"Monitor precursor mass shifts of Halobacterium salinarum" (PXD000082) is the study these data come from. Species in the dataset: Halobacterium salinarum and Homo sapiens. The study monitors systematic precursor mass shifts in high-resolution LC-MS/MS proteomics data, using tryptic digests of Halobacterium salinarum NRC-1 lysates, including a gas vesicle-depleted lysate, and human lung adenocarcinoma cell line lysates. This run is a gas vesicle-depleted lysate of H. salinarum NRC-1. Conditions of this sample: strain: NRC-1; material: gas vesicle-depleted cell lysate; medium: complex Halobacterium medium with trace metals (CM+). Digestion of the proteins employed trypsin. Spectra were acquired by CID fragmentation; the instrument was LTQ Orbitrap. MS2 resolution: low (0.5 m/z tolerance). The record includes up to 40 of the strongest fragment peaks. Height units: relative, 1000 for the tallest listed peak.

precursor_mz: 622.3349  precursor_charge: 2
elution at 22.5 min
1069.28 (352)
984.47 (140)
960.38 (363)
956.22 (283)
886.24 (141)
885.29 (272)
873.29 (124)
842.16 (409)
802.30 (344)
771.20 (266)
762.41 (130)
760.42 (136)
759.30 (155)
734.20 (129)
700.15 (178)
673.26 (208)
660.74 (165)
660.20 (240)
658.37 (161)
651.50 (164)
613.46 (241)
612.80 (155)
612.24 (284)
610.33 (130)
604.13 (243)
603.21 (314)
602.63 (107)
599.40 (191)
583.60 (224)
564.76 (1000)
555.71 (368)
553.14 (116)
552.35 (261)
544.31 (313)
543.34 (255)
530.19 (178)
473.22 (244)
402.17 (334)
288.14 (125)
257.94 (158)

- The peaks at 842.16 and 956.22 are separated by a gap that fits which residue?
  The gap is 114.06, which matches asparagine (N), residue mass 114.04.

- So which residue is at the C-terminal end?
  It is arginine (R).

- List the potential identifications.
  * ALVSAEEAANIR - confident, 99%

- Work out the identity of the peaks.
  y2 +IR at 288.14 | y3 +N at 402.17 | y4 +A at 473.22 | y5 +A at 544.31 | y6 +E at 673.26 | y7 +E at 802.30 | y8 +A at 873.29 | y9 +S at 960.38 | y10²⁺ +V at 530.19 | b7 at 700.15 | b8 +A at 771.20 | b9 +A at 842.16 | b10 +N at 956.22 | b11 +I at 1069.28

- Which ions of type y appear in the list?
  y2, y3, y4, y5, y6, y7, y8, y9 and y10.

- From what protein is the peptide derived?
  Ribbon-helix-helix protein CopG domain-containing protein (VNG_7130, A0A510NA87, Halobacterium salinarum), residues 97 to 108 (other genes whose proteins hold it: 1).

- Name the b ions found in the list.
  b7, b8, b9, b10 and b11.

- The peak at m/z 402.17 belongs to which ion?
  m/z: 402.17 | Ion: y3 | Description: the last 3 residues (NIR), charge 1+